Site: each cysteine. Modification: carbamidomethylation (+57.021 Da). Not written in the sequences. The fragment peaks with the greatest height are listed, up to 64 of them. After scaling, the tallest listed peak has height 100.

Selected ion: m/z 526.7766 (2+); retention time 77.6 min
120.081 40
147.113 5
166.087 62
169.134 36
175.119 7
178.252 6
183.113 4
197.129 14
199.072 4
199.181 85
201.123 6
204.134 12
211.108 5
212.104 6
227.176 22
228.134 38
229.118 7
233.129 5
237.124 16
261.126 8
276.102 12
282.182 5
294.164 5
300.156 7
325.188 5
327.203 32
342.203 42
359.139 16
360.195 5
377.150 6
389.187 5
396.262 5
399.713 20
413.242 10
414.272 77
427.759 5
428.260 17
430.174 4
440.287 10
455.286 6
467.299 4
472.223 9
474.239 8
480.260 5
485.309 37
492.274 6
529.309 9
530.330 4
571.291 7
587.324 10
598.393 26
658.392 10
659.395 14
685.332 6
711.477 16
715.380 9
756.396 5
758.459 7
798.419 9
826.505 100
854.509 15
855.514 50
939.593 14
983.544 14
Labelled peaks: 120.081 imm F | 166.087 y1 | 211.108 b2-NH3 | 228.134 b2 | 237.124 y2 | 327.203 b3 | 359.139 internal M(ox)QT-H2O | 360.195 internal VIM(ox) | 377.150 internal M(ox)QT | 389.187 internal IM(ox)Q | 440.287 b4 | 474.239 internal NVIM(ox) | 587.324 b5 | 715.380 b6 | 798.419 b7-H2O
Candidate: INVIM(ox)QTAF, secure, 99%
Molecular formula: C47H77N11O14S; Theoretical neutral mass: 1051.5372 Da; Precursor mass error: +1.4 ppm; Share of listed intensity explained: 25%; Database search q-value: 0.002; Cleavage: one end was not made by the enzyme; Order taken from the database: I1-N2

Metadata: Taxon: Moorella thermoacetica ATCC 39073. Conditions of this sample: strain: ATCC 39073. The proteins had been digested by trypsin. The mass spectrometer used was Orbitrap Fusion Lumos, with HCD as the fragmentation method.